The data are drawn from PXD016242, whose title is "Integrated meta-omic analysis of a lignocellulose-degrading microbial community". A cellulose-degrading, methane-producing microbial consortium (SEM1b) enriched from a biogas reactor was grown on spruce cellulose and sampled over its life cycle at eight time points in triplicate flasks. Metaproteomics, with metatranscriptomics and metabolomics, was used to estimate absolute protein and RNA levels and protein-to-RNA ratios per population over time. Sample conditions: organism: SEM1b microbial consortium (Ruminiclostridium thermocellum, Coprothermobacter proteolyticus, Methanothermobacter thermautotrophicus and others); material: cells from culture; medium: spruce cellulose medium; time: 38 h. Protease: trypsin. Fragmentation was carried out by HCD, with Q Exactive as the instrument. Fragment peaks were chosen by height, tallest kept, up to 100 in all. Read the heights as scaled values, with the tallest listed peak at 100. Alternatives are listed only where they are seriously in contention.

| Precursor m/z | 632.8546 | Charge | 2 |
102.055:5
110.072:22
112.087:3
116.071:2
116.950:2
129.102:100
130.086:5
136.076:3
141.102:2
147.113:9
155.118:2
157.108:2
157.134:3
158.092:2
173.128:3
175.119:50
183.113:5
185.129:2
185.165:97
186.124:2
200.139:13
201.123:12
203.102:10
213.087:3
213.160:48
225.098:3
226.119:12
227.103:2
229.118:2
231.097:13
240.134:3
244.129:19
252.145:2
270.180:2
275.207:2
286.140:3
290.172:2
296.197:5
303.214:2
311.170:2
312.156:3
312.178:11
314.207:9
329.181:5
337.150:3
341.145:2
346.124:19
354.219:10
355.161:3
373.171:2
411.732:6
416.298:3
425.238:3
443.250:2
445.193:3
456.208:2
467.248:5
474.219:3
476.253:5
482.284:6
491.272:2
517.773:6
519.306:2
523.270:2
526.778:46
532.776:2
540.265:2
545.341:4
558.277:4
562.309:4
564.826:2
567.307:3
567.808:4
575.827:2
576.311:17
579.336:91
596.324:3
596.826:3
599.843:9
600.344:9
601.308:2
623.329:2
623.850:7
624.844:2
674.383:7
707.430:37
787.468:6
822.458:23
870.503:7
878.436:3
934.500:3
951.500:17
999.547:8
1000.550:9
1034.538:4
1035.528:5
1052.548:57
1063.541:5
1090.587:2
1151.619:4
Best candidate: IVTEDKPGIHR [very strong, 99%]
Modifications: none | Formula: C55H93N17O17 | Calculated mass: 1263.6935 Da | Matched intensity: 71% | Bonds covered: 9 of 10 | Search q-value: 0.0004 | From protein: Aminotransferase (Cthe_0580, A3DCY7) | Taxon: Acetivibrio thermocellus | Order not shown by the fragments: G8-I9
Fragment annotation:
102.055	imm. E
110.072	imm. H
112.087	imm. R-17
157.108	y1-18
158.092	y1-17
173.128	int. VT-28
175.119	y1
183.113	int. VT-18
185.165	a2
201.123	int. VT
203.102	int. TE-28
213.087	int. TE-18
213.160	b2
231.097	int. TE
244.129	int. DK
290.172	y5^2+
296.197	b3-18
312.178	y2
314.207	b3
346.124	int. TED
354.219	y6^2+
355.161	int. EDK-18
373.171	int. EDK
411.732	y7^2+
425.238	b4-18
443.250	b4
445.193	int. VTED
467.248	y8-18^2+
474.219	int. TEDK
476.253	y8^2+
482.284	y4
517.773	y9-18^2+
526.778	y9^2+
540.265	b5-18
558.277	b5
562.309	y5-17
567.307	y10-18^2+
567.808	y10-18^2+ 13C
576.311	y10^2+
579.336	y5
623.850	prec-18^2+
707.430	y6
822.458	y7
951.500	y8
1034.538	y9-18
1035.528	y9-17
1052.548	y9
1090.587	b10
1151.619	y10